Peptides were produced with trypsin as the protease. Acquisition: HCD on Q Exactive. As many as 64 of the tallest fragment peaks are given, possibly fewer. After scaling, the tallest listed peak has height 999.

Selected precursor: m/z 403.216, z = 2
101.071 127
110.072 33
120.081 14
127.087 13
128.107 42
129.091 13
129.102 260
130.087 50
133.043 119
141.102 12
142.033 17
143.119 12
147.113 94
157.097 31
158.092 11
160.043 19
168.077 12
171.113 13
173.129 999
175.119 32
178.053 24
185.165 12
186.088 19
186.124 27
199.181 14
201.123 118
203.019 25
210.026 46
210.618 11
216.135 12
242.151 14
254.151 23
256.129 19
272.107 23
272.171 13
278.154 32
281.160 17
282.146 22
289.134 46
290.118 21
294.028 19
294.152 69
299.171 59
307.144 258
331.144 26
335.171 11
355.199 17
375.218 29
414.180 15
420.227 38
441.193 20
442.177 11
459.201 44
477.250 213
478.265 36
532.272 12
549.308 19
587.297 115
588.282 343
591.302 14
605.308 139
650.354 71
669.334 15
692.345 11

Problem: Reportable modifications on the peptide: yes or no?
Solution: The answer is yes: carbamidomethylation on C6.

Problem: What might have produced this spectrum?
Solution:
* SLQGLC[Carbamidomethyl]K, 99%

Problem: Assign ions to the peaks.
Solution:
y1	147.113
y2	307.144
y3	420.227
y4	477.250
y5	605.308
b2	201.123
y1-H2O	129.102
y1-NH3	130.087
y2-H2O	289.134
y2-NH3	290.118
y5-NH3	588.282
a2	173.129
internal-GL-CO	143.119
internal-QG-CO	158.092
internal-GL	171.113
internal-QG	186.088
internal-LQ	242.151
internal-LQG	299.171
internal-GLC[Carbamidomethyl]	331.144
internal-QGLC[Carbamidomethyl]	459.201
imm. Q	101.071
imm. C(cam)	133.043

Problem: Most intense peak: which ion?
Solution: What appears at m/z 173.129 is a2, namely the first 2 residues (SL), charge 1+, minus CO.

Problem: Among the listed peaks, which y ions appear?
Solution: y1, y2, y3, y4 and y5.